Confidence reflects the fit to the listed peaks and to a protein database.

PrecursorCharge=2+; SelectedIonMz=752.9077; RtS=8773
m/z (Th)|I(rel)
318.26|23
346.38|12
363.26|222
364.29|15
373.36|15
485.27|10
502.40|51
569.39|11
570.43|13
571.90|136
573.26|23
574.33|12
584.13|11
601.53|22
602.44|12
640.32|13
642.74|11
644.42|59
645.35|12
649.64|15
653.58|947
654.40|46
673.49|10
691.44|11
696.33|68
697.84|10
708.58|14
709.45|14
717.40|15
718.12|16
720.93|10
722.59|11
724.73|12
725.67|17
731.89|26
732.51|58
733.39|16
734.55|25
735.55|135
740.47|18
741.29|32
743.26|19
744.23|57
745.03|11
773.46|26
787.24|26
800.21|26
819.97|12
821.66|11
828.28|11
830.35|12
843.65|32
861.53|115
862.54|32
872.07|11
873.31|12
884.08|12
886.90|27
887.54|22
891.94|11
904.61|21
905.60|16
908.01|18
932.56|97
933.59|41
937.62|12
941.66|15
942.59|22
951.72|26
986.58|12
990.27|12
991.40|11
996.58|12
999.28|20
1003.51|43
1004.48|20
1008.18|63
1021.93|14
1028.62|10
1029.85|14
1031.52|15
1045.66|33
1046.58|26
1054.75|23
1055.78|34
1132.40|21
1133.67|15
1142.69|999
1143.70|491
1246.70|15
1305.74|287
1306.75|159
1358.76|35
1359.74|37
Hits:
1) AQYPIAEMVELLK: 0.99
Formula: C69H113N15O20S | Calculated monoisotopic mass: 1503.8007 Da | Bonds covered: 9 of 12 | Precursor neutral mass: 1503.801 Da | Residues the ladder does not order: A1-Q2, E10-L12
Marked peaks: 363.26 [b3]; 364.29 [b3 isotope]; 502.40 [y4]; 571.90 [y10 2+]; 573.26 [b5]; 601.53 [y5]; 644.42 [b6]; 645.35 [b6 isotope]; 653.58 [y11 2+]; 732.51 [y6]; 733.39 [y6 isotope]; 773.46 [b7]; 843.65 [y7-H2O]; 861.53 [y7]; 862.54 [y7 isotope]; 887.54 [b8-NH3]; 904.61 [b8]; 932.56 [y8]; 933.59 [y8 isotope]; 1003.51 [b9]; 1004.48 [b9 isotope]; 1045.66 [y9]; 1046.58 [y9 isotope]; 1142.69 [y10]; 1143.70 [y10 isotope]; 1305.74 [y11]; 1306.75 [y11 isotope]; 1358.76 [b12]; 1359.74 [b12 isotope]

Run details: Species of origin: Magallana gigas. The sample: material: gill mitochondria; extract: phosphoprotein-enriched mitochondrial proteins. The digestion used trypsin. Peptides were fragmented with CID. Fragment m/z values are accurate only to about 0.5.